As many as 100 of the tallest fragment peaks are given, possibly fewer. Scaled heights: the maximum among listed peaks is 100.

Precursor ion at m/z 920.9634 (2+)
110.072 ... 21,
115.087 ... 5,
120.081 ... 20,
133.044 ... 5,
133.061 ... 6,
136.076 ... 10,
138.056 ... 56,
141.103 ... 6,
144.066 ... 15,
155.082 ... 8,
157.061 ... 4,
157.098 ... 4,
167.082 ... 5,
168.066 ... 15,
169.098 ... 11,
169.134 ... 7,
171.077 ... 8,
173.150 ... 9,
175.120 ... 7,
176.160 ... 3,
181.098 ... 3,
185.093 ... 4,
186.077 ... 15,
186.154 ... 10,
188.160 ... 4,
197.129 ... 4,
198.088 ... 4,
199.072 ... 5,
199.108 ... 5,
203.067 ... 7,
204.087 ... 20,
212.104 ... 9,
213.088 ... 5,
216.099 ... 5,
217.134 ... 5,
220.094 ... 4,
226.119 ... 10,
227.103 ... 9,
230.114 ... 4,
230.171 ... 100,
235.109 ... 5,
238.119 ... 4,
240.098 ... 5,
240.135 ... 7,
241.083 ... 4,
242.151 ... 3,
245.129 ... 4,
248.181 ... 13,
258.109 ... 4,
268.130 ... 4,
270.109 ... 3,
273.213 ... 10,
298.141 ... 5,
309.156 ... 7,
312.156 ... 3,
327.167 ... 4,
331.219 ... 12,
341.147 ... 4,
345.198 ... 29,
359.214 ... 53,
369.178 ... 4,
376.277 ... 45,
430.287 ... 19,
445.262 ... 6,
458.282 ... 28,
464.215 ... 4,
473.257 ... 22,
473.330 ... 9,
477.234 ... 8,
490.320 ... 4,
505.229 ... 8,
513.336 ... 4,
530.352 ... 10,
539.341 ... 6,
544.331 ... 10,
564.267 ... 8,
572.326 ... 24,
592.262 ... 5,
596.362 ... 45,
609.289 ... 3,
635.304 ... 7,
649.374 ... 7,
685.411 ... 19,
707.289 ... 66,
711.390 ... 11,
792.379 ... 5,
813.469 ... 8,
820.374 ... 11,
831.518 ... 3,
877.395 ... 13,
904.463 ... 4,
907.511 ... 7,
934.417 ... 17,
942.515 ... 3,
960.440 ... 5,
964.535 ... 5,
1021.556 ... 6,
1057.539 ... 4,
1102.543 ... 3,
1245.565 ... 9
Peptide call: (tmt)-N(deam)C(cam)SDLGGPVN(deam)GYK(tmt)
Reliability: very strong, 99%
Chemical formula: C73[13C]8H127N17[15N]2O27S
Error: +2.4 ppm
Bonds covered: 11 of 12
Protein match: Inactive serine protease PAMR1 (Pamr1, Q8BU25)
Protein positions: 279-291
Stretches of unproven order: P8-V9
Marked peaks: 230.171 = intact tag, 707.289 = b4, 596.362 = y3, 376.277 = y1, 345.198 = b1, 934.417 = b7, 877.395 = b6, 820.374 = b5, 711.390 = y4, 136.076 = immonium Y, 212.104 = GGP internal, 1245.565 = b10, 505.229 = b2, 477.234 = a2, 564.267 = a3, 907.511 = y6, 1021.556 = y8, 539.341 = y2, 133.044 = immonium C(cam), 792.379 = a5, 592.262 = b3, 964.535 = y7, 369.178 = GPVN(deam) internal, 312.156 = PVN(deam) internal

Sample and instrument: Sample origin: Mus musculus. Recorded for this sample: strain: C57BL/6J; material: pancreatic islets.